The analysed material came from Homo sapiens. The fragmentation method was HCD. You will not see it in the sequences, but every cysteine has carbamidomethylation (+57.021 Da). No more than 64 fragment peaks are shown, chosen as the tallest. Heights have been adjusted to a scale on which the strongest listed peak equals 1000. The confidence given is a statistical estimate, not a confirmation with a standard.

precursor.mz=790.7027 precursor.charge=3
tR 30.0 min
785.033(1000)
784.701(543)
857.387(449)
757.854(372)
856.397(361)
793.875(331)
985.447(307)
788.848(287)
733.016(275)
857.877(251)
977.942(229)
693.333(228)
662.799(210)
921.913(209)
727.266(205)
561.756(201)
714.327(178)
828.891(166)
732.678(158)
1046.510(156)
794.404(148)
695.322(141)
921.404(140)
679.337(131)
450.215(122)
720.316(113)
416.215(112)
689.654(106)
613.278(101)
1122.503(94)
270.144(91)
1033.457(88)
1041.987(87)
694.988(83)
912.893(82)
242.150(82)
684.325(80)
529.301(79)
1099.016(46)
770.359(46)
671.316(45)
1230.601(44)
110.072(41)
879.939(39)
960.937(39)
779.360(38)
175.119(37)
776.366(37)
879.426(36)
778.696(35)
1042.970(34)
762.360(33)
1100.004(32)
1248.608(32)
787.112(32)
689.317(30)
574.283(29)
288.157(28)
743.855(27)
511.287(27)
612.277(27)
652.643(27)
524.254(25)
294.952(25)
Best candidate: SSLQLQHHDTTHEAATYGSMR [0.99]
Modifications: none | Elemental formula: C98H152N32O35S | Monoisotopic mass: 2369.0819 Da | Cleavages seen: 16 of 20 | Order not shown by the fragments: G18-M20
Fragment annotation:
785.033(1000) "parent-NH3^3+"
784.701(543) "parent-H2O^3+"
857.387(449) "y15^2+"
757.854(372) "b13^2+"
856.397(361) "y8"
793.875(331) "?"
985.447(307) "y9"
788.848(287) "y14^2+"
733.016(275) "y19^3+ isotope"
857.877(251) "?"
977.942(229) "y17^2+"
693.333(228) "b12^2+"
662.799(210) "y12^2+"
921.913(209) "y16^2+ isotope"
727.266(205) "?"
561.756(201) "y10^2+"
714.327(178) "y6"
828.891(166) "b15^2+"
732.678(158) "y19^3+"
1046.510(156) "b9"
794.404(148) "b7"
695.322(141) "y18^3+ isotope"
921.404(140) "y16^2+"
679.337(131) "?"
450.215(122) "y4"
720.316(113) "y13^2+"
416.215(112) "b4"
689.654(106) "?"
613.278(101) "y5"
1122.503(94) "y10"
270.144(91) "b3-H2O"
1033.457(88) "y18-NH3^2+"
1041.987(87) "y18^2+"
694.988(83) "y18^3+"
912.893(82) "y16-NH3^2+"
242.150(82) "int. LQ"
684.325(80) "b12-H2O^2+"
529.301(79) "b5"
1099.016(46) "?"
770.359(46) "?"
671.316(45) "?"
1230.601(44) "b11-H2O"
110.072(41) "imm. H"
879.939(39) "?"
960.937(39) "b17^2+"
779.360(38) "?"
175.119(37) "y1"
776.366(37) "?"
879.426(36) "b16^2+"
778.696(35) "?"
1042.970(34) "?"
762.360(33) "?"
1100.004(32) "?"
1248.608(32) "b11"
787.112(32) "?"
689.317(30) "?"
574.283(29) "b10^2+"
288.157(28) "b3"
743.855(27) "?"
511.287(27) "b5-H2O"
612.277(27) "y11^2+"
652.643(27) "?"
524.254(25) "?"
294.952(25) "?"